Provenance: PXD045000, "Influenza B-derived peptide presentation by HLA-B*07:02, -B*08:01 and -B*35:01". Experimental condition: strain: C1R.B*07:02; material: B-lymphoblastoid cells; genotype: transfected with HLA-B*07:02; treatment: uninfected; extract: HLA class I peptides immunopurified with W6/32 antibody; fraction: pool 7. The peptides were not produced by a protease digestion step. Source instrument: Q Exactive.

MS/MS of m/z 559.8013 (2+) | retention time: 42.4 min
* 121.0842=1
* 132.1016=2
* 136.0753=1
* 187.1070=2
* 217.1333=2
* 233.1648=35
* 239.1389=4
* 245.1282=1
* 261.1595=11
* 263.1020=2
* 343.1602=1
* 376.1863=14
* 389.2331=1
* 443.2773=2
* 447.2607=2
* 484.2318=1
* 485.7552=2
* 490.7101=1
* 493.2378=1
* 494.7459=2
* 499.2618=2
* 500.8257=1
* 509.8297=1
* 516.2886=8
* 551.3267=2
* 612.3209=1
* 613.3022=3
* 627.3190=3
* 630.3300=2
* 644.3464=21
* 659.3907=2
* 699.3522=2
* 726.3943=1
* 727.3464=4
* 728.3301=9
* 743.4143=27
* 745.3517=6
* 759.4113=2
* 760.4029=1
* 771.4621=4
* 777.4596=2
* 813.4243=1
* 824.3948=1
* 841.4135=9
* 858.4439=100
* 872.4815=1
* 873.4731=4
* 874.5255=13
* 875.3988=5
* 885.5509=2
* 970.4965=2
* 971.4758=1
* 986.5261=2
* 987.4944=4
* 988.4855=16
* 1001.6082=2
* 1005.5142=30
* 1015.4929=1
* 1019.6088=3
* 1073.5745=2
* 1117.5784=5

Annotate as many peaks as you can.
132.10  y1
516.29  y4
644.35  y5
743.41  y6
858.44  y7
1005.51  y8
261.16  b2
376.19  b3
759.41  b6
987.49  b8
343.16  y3-NH3
499.26  y4-NH3
627.32  y5-NH3
726.39  y6-NH3
841.41  y7-NH3
988.49  y8-NH3
494.75  y8-NH3^2
233.16  a2
263.10  internal FD

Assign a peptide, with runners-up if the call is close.
1. LFDVQRNNI (confidence 0.99)

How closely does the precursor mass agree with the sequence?
The calculated m/z comes out at 559.8013, for an error of 0.0 ppm.